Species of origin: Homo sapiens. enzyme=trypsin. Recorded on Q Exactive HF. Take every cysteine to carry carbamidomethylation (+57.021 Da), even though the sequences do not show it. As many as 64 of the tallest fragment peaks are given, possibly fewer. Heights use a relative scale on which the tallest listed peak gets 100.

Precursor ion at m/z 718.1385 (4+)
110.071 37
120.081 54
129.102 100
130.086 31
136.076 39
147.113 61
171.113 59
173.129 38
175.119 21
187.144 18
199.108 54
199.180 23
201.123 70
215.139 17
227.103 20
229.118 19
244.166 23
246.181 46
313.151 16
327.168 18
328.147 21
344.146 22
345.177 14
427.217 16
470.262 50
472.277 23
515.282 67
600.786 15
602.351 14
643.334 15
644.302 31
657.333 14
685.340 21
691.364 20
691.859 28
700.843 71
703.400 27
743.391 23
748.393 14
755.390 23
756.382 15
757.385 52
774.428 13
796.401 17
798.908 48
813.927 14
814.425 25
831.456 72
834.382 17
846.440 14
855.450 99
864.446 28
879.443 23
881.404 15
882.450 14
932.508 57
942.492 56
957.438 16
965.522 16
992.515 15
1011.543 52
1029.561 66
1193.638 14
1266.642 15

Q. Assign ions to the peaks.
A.
- 110.071: imm. H
- 129.102: y(1)-H2O
- 130.086: y(1)-NH3
- 136.076: imm. Y
- 147.113: y(1)
- 171.113: internal-PT-CO
- 173.129: a(2)
- 187.144: internal-IT-CO
- 199.108: internal-PT
- 201.123: b(2)
- 215.139: internal-IT
- 229.118: internal-DI
- 246.181: y(2)
- 327.168: b(4)-H2O
- 345.177: b(4)
- 515.282: y(10)^2
- 602.351: y(5)
- 643.334: b(13)^2
- 700.843: b(14)^2
- 703.400: y(6)
- 757.385: b(15)^2
- 774.428: y(7)
- 813.927: b(16)^2
- 814.425: b(9)-NH3
- 831.456: b(9)
- 855.450: b(17)-H2O^2
- 864.446: b(17)^2
- 932.508: y(9)
- 1011.543: y(10)-H2O
- 1029.561: y(10)

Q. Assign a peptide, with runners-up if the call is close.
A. ISGSVTSAKPGYHDIITIPTGATNIEVK [confident, 99%]

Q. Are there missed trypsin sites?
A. Zero missed sites.

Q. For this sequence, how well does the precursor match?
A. Since the calculated m/z is 718.1381, the error works out to +0.6 ppm.